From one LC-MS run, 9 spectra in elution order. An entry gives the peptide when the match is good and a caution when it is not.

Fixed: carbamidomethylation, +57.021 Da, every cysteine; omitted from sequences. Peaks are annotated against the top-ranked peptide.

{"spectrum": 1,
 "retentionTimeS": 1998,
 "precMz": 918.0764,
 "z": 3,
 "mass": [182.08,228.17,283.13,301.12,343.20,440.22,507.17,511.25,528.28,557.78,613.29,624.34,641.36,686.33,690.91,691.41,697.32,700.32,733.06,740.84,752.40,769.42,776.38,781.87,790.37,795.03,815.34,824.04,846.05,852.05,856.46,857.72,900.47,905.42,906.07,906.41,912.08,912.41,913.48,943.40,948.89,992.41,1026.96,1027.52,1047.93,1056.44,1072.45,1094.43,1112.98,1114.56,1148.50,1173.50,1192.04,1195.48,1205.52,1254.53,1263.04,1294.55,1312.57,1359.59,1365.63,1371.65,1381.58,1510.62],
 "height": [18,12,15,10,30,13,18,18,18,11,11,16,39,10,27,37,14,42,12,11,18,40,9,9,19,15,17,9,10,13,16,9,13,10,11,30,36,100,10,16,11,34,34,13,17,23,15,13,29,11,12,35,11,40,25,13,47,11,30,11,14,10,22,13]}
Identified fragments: 912.41 is precursor-NH3+++, 1263.04 is y23++, 700.32 is y6, 769.42 is b7, 1195.48 is y10, 641.36 is b6, 912.08 is precursor-H2O+++, 992.41 is y18++, 1026.96 is b19++, 1312.57 is y24++, 343.20 is b3, 1112.98 is y20++, 1205.52 is y22++, 1056.44 is y19++, 1381.58 is y12, 182.08 is y1, 528.28 is b5, 752.40 is b7-NH3, 511.25 is b5-NH3, 1047.93 is y19-NH3++, 815.34 is y7, 856.46 is b8, 624.34 is b6-NH3, 943.40 is y8, 283.13 is y2, 1094.43 is y9, 1027.52 is b10, 1254.53 is y23-NH3++, 440.22 is b4-NH3, 1510.62 is y13, 1148.50 is y21++, 228.17 is b2, 1294.55 is y11, 557.78 is b11++, 613.29 is y5, 1114.56 is b11, 948.89 is y17++, 1192.04 is b22++, 1371.65 is b13, 686.33 is b13++, 905.42 is b17++, 913.48 is b9, 301.12 is internal DNA
Peptide: KVDNALQSGNSQESVTEQDSKDSTY and a sodium ion in place of a proton (+21.982 Da), position not fixed by the fragments (0.90)
Observed mass: 2751.207 Da

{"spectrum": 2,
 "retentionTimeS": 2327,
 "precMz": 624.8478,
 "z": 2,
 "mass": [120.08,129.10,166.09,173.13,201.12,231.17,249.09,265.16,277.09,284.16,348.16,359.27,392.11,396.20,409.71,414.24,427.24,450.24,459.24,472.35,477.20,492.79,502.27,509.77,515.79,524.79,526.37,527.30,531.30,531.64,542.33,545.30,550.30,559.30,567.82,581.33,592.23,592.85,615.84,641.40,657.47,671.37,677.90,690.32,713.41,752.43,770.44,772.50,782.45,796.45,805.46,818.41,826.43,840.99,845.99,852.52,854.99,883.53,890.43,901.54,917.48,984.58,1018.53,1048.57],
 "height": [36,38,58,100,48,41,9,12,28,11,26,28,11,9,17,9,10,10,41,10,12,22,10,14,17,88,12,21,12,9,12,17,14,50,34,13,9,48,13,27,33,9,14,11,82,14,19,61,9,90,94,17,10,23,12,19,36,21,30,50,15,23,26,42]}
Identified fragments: 173.13 is a2, 524.79 is y9++, 772.50 is y7, 901.54 is y8, 559.30 is b10++, 201.12 is b2, 592.85 is precursor-CH4SO++, 1048.57 is y9, 231.17 is y2, 657.47 is y6, 890.43 is b8, 359.27 is y3, 277.09 is internal M[+15.9949]E, 348.16 is b3, 1018.53 is b9, 984.58 is y9-CH4SO, 492.79 is y9-CH4SO++, 883.53 is y8-H2O, 515.79 is y9-H2O++, 550.30 is b10-H2O++, 509.77 is b9++, 581.33 is y10++, 615.84 is precursor-H2O++, 477.20 is b4, 284.16 is b3-CH4SO, 392.11 is internal M[+15.9949]EN[+0.9840], 472.35 is y4, 826.43 is b8-CH4SO, 414.24 is internal N[+0.9840]GKI, 249.09 is internal M[+15.9949]E-CO, 592.23 is b5
Peptide: SLM[+15.9949]EN[+0.9840]GKIKVL (0.99)
Elemental formula: C54H97N13O18S
Observed mass: 1247.681 Da

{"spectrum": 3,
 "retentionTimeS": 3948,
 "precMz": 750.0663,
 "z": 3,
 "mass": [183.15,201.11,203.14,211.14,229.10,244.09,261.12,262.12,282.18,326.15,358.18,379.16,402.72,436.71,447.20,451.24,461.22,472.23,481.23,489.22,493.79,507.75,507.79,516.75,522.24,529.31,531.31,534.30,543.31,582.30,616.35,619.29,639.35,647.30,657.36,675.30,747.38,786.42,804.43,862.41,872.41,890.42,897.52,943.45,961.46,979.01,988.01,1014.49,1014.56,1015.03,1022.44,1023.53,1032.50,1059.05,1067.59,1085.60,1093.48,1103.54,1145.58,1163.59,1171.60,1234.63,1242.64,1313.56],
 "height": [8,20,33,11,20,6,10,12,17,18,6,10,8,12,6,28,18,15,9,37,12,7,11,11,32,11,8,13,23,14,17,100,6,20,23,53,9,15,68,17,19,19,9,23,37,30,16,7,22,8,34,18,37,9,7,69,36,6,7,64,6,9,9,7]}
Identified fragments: 1085.60 is b11, 804.43 is b8, 1163.59 is y13, 203.14 is y2, 979.01 is b21-H2O++, 451.24 is b9++, 657.36 is b7, 543.31 is b11++, 1014.56 is b10, 1023.53 is b22++, 282.18 is internal PLA, 988.01 is b21++, 582.30 is y13++, 534.30 is b11-H2O++, 507.79 is b10++, 1234.63 is y14, 1059.05 is b23++, 1015.03 is b22-NH3++, 402.72 is b8++, 1067.59 is b11-H2O, 1145.58 is y13-H2O, 639.35 is b7-H2O
Peptide: STKGPSVFPLAPSSKSTSGGTAAL (0.90)
Elemental formula: C98H162N26O34
Observed mass: 2247.177 Da

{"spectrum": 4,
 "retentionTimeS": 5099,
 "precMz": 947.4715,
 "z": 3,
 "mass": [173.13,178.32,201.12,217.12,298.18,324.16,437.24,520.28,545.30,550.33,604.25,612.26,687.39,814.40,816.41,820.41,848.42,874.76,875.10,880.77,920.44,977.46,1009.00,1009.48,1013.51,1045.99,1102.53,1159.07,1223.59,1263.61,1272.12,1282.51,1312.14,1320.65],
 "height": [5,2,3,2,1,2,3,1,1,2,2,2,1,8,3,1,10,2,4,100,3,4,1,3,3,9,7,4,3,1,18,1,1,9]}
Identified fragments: 880.77 is y23+++, 1272.12 is y22++, 848.42 is y22+++, 1045.99 is y18++, 1320.65 is y23++, 814.40 is y14++, 1102.53 is y19++, 173.13 is a2, 977.46 is y17++, 1159.07 is y20++, 920.44 is y16++, 201.12 is b2, 1009.48 is y9, 1223.59 is y21++, 437.24 is internal LPPE, 550.33 is internal PPEII, 324.16 is internal PPE, 1263.61 is y22-NH3++, 298.18 is b3, 1312.14 is y23-NH3++, 687.39 is internal PPEIIH
Peptide: SLPPEIIHNPN[+0.9840]FTVRDNRDNTAGVY (0.85)
Elemental formula: C124H190N36O41
Observed mass: 2839.393 Da

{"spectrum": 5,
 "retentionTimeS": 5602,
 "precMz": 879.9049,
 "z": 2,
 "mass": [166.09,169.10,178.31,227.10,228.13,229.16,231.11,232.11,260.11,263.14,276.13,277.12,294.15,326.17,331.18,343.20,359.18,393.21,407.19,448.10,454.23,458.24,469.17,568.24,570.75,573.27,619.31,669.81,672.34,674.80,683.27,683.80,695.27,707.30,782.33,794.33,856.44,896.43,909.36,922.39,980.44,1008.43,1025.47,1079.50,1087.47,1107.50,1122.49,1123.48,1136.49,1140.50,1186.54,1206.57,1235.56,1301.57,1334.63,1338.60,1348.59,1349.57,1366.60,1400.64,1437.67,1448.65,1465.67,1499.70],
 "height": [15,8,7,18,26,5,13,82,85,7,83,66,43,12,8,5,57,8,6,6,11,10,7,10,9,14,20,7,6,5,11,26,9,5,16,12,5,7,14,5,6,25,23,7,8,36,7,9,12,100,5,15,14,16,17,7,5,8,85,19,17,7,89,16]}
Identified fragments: 1140.50 is b10, 1465.67 is b13, 1366.60 is b12, 260.11 is b2, 276.13 is y2-H2O, 232.11 is a2, 277.12 is y2-NH3, 359.18 is b3, 294.15 is y2, 683.80 is b12++, 228.13 is internal VQ, 1025.47 is b9, 619.31 is y5, 1400.64 is y12, 227.10 is internal PE, 1437.67 is a13, 1301.57 is y11, 1499.70 is y13, 166.09 is y1, 573.27 is b5, 326.17 is internal PEV, 454.23 is internal PEVQ, 458.24 is b4, 570.75 is b10++, 331.18 is a3, 1087.47 is y9, 393.21 is y3, 1338.60 is a12, 896.43 is b8, 1122.49 is b10-H2O, 469.17 is internal SHED, 672.34 is b6, 674.80 is b12-H2O++, 1348.59 is b12-H2O, 1186.54 is y10
Peptide: CVVVDVSHEDPEVQF (0.99)
Elemental formula: C76H115N19O27S
Observed mass: 1757.795 Da

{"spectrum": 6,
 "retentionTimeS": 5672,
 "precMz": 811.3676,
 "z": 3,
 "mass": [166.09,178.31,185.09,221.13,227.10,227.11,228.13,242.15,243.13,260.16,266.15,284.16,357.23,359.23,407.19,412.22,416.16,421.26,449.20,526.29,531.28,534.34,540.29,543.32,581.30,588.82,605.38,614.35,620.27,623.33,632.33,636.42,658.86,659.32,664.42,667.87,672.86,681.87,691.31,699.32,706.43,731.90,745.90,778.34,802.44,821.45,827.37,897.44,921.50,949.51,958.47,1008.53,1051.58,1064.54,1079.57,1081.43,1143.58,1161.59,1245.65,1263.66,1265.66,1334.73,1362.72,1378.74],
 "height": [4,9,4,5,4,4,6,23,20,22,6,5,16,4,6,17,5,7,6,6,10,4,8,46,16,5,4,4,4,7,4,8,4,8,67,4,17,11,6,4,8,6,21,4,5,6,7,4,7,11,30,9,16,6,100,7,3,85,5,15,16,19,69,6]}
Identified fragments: 1161.59 is y10, 581.30 is y10++, 949.51 is y8, 706.43 is y6, 421.26 is y3, 821.45 is y7, 1064.54 is y9, 691.31 is b6, 221.13 is a2, 778.34 is b7, 166.09 is y1, 534.34 is y4, 605.38 is y5, 620.27 is b5, 1143.58 is y10-H2O
Peptide: TFQQN[+0.9840]ASSM[+15.9949]CVPDQDTAIRVF (0.80); alternatively TFQQ[+0.9840]NASSM[+15.9949]CVPDQDTAIRVF (0.10); alternatively TFQ[+0.9840]QNASSM[+15.9949]CVPDQDTAIRVF (0.05)
Observed mass: 2431.081 Da

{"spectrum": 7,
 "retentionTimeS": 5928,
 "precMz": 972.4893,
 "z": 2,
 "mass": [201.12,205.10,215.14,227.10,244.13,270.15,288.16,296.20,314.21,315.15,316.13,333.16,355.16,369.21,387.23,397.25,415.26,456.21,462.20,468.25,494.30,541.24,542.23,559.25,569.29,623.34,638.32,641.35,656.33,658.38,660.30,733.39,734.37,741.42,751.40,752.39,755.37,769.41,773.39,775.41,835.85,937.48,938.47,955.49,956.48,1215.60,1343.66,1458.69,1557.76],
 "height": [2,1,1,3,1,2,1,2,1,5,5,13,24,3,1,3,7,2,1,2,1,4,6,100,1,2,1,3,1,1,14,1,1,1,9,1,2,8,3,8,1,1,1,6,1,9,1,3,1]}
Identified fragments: 1215.60 is y10, 775.41 is y6, 1458.69 is y12, 369.21 is b4-H2O, 201.12 is b2, 270.15 is b3-H2O, 1557.76 is y13, 387.23 is b4, 288.16 is b3, 1343.66 is y11
Peptide: SISVVDQPDLDPQFVRE (0.90)
Elemental formula: C85H134N22O30
Observed mass: 1942.964 Da

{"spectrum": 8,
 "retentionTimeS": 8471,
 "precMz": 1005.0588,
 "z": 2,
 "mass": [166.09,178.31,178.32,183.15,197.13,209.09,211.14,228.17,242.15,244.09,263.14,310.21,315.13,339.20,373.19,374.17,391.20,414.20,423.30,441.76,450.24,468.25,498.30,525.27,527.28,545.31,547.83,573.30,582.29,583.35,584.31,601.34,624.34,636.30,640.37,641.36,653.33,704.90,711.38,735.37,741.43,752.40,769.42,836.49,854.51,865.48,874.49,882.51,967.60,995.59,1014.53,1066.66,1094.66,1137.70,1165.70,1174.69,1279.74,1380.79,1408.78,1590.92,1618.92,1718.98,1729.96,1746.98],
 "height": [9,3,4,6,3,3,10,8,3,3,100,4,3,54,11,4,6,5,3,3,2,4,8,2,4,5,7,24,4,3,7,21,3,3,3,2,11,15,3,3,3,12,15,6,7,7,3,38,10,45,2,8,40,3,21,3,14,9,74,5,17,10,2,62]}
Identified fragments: 263.14 is y2, 1408.78 is b13, 1746.98 is b16, 339.20 is internal PLQ, 995.59 is b9, 1094.66 is b10, 882.51 is b8, 573.30 is b5, 1165.70 is b11, 601.34 is y5, 1618.92 is b15, 704.90 is b13++, 769.42 is b7, 1279.74 is b12, 752.40 is b7-NH3, 373.19 is b3, 653.33 is b6-NH3, 1718.98 is a16, 967.60 is a9, 211.14 is internal LP, 1380.79 is a13, 166.09 is y1, 498.30 is b9++, 1066.66 is a10, 865.48 is b8-NH3, 854.51 is a8, 584.31 is y5-NH3, 547.83 is b10++, 391.20 is y3, 183.15 is internal LP-CO, 545.31 is a5, 414.20 is internal VANE, 1590.92 is a15, 468.25 is internal EPLQ, 310.21 is internal LPV, 374.17 is y3-NH3, 242.15 is internal LQ, 583.35 is b11++, 244.09 is internal NE, 315.13 is internal ANE, 640.37 is b12++, 741.43 is a7, 423.30 is internal LPVI, 197.13 is internal PV, 1137.70 is a11, 1729.96 is b16-NH3, 1014.53 is y9
Peptide: SRESLPVIIVANEPLQPF (0.99)
Elemental formula: C92H149N23O27
Observed mass: 2008.103 Da

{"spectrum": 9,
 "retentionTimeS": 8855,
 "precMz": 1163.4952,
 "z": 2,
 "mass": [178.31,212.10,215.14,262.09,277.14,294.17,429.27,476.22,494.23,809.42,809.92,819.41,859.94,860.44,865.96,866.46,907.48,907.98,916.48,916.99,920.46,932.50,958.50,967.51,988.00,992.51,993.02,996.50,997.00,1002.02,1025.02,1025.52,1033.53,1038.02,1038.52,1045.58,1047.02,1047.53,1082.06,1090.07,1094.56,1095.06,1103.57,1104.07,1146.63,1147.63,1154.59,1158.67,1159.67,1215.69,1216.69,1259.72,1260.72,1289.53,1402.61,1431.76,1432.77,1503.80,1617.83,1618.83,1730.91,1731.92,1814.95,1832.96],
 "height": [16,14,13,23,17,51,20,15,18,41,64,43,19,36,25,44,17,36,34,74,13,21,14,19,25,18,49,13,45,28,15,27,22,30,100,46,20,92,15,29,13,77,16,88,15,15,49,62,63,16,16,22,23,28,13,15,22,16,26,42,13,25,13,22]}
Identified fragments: 1289.53 is y12, 212.10 is b3-H2O, 1402.61 is y13
Peptide: ASAVDAM[+15.9949]DFINDATDVNDALGY + a sodium ion in place of a proton (+21.982 Da) (site open) (0.40)
Observed mass: 2324.976 Da

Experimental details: The sample derives from Homo sapiens. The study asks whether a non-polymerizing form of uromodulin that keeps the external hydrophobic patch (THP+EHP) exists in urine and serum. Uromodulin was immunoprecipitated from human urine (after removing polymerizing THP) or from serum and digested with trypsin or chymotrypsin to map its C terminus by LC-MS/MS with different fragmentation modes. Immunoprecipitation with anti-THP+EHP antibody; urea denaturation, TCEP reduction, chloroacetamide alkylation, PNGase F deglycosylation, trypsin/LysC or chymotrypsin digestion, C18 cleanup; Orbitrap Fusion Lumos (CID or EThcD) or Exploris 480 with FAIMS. Sample conditions: method: Orbitrap Fusion Lumos, chymotrypsin digest, EThcD. Enzymatic digestion was performed using chymotrypsin. Peptide fragmentation: HCD.